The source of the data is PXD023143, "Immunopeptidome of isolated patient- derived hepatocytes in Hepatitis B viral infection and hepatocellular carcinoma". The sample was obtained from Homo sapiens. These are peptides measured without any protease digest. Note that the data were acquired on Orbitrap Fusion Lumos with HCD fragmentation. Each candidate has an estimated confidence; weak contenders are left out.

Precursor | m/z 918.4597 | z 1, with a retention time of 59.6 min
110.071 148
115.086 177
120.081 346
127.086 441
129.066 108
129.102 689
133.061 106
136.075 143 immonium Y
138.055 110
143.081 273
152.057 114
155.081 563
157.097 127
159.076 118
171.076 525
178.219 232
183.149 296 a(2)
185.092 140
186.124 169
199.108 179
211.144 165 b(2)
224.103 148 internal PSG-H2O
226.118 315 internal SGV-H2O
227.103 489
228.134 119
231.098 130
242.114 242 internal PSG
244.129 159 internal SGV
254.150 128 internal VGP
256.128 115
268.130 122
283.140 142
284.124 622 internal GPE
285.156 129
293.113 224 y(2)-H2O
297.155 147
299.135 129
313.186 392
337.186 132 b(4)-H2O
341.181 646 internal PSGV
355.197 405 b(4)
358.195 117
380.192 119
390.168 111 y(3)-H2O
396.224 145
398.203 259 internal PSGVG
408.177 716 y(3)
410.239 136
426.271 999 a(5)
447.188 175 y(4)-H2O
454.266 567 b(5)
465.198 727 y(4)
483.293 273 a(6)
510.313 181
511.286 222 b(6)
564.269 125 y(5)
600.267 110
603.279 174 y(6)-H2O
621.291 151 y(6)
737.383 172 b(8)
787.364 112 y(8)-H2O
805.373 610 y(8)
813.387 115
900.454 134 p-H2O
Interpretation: LPSGVGPEY (99%)
Mods: none
Formula: C42H63N9O14
Monoisotopic mass: 917.4494 Da
Precursor error: +3.2 ppm
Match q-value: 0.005
From protein: Rho guanine nucleotide exchange factor 18 (ARHGEF18, Q6ZSZ5)
Precursor neutral mass: 917.452 Da
Residues whose order the peaks leave open: P7-E8